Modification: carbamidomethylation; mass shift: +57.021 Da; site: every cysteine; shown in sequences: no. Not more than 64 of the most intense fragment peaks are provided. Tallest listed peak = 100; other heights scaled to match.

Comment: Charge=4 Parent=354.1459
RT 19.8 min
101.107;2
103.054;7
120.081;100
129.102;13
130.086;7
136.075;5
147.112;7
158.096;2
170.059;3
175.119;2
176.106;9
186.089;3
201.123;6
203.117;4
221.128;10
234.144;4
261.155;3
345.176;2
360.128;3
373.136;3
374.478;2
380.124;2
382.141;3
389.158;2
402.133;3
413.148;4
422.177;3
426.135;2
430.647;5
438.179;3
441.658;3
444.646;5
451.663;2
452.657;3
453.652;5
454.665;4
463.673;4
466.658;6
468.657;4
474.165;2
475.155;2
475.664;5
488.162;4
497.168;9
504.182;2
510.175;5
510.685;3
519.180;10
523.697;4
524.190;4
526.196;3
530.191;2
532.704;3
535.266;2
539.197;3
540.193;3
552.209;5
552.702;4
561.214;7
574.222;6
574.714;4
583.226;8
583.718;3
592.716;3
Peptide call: unknown
Precursor neutral mass: 1412.554 Da

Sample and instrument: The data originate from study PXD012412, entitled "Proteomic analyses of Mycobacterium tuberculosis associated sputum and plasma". Organisms in this study: Mycobacterium tuberculosis and Homo sapiens. Sample conditions: material: blood plasma; extract: FASP tryptic digest. The sample was digested using trypsin. MS instrument: Q Exactive | fragmentation: HCD.